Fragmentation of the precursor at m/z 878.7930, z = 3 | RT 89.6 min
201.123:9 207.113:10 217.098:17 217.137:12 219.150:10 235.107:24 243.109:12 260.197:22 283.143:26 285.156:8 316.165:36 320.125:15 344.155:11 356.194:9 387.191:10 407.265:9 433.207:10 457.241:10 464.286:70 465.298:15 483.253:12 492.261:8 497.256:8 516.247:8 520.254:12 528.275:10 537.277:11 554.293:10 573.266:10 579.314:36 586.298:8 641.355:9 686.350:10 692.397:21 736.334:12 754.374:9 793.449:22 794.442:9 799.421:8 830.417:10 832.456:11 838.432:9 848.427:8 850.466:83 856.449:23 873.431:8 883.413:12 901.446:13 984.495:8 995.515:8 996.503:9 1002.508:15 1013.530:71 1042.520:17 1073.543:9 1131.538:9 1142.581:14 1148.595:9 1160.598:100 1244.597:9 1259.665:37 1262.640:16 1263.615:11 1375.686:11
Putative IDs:
* FSVWGGTLATAGNLVFYGTLDGFLK (secure)
Formula: C126H184N28O34 | Explained intensity: 67% | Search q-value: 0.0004 | Neutral mass: 2633.357 Da
Assigned peaks: [(260.197, "y2 +LK"), (407.265, "y3 +F"), (464.286, "y4 +G"), (579.314, "y5 +D"), (692.397, "y6 +L"), (793.449, "y7 +T"), (850.466, "y8 +G"), (1013.530, "y9 +Y"), (1160.598, "y10 +F"), (1259.665, "y11 +V"), (235.107, "b2 +FS"), (520.254, "b4 +VW"), (848.427, "b8"), (832.456, "y8-H2O"), (995.515, "y9-H2O"), (996.503, "y9-NH3"), (1142.581, "y10-H2O"), (799.421, "y15-NH3++"), (217.098, "b2-H2O"), (316.165, "b3-H2O"), (830.417, "b8-H2O"), (1002.508, "b10-H2O"), (1073.543, "b11-H2O"), (1244.597, "b13-H2O"), (207.113, "a2"), (492.261, "a4"), (243.109, "internal AGN"), (285.156, "internal GNL"), (320.125, "internal DGF"), (344.155, "internal TAGN"), (356.194, "internal AGNL"), (433.207, "internal LDGF")]

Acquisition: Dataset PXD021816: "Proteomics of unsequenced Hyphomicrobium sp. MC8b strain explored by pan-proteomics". Sample origin: Hyphomicrobium sp. MC8b. Differential label-free shotgun proteomics of the unsequenced dichloromethane-degrading bacterium Hyphomicrobium sp. MC8b grown with dichloromethane or methanol as sole carbon source (five biological replicates each in the study), searched against a pan-proteome database of 13 Hyphomicrobium genomes. The aim was to identify proteins needed for dichloromethane degradation, notably the DcmA dehalogenase. Digestion: trypsin. Instrument = Q Exactive HF.